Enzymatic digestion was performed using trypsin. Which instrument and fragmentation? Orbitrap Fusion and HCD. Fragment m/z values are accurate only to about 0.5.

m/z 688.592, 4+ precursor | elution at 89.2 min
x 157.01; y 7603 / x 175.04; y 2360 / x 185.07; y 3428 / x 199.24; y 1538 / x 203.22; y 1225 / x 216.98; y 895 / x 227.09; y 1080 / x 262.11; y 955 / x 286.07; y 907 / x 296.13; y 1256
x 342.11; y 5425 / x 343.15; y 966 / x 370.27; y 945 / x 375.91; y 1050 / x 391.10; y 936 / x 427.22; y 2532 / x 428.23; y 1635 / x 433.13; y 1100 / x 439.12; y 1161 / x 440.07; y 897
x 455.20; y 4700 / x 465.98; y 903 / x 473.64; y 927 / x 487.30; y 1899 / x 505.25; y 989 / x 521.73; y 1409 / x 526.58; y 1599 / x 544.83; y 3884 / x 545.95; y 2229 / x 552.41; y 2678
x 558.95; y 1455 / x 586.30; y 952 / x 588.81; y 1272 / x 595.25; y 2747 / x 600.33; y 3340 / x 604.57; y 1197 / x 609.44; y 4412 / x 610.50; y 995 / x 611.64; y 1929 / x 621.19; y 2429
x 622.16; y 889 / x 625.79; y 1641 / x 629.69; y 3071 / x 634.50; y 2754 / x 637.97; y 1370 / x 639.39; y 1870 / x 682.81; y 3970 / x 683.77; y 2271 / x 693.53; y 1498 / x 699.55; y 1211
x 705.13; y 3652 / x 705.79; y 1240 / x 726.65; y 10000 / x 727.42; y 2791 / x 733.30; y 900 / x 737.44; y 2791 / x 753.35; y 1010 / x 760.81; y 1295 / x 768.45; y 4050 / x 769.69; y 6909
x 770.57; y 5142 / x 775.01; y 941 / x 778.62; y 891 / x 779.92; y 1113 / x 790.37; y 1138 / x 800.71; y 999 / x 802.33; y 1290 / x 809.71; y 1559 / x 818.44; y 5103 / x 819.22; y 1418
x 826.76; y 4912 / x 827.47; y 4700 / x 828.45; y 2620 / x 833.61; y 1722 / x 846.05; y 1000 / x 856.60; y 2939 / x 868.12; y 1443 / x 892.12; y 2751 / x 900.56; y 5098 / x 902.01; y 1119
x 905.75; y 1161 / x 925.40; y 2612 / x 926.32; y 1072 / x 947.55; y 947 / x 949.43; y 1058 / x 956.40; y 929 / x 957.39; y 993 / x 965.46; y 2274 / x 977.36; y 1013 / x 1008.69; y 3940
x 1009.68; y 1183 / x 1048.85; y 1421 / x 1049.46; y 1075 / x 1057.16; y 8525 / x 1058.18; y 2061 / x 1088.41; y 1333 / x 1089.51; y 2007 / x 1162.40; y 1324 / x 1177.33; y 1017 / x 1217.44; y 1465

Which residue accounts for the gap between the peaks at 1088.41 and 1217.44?
Gap of 129.03 observed, consistent with residue mass 129.04 for glutamate (E).

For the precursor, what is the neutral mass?
Take the m/z, subtract 1.00728, multiply what remains by 4, and you get 2750.339 Da.

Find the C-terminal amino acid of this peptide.
Arginine [R].

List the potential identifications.
AIPEDIPSEFNSSFEYGMHLALKR [99%]

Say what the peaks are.
y1 175.04 | y4 487.30 | y5 600.33 | y6 737.44 | y8 925.40 | y9 1088.41 | y9^2 544.83 | y10 1217.44 | y10^2 609.44 | y11^2 682.81 | y12^2 726.65 | y13^2 769.69 | y14^2 826.76 | y15^2 900.56 | y17^2 1008.69 | y18^2 1057.16 | y18^3 705.13 | b2 185.07 | b6 639.39 | a2 or y1-H2O 157.01 | y8 M+1 926.32

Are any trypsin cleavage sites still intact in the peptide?
The number of missed sites is 1: after K23.

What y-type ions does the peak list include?
y1, y4, y5, y6, y8, y9, y10, y11, y12, y13, y14, y15, y17 and y18.

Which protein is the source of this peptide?
Transporter gate domain protein (HMPREF0389_01350, D6GTB2), residues 289 to 312.

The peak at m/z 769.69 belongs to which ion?
m/z 769.69 represents y13^2, namely the last 13 residues (SSFEYGMHLALKR), charge 2+.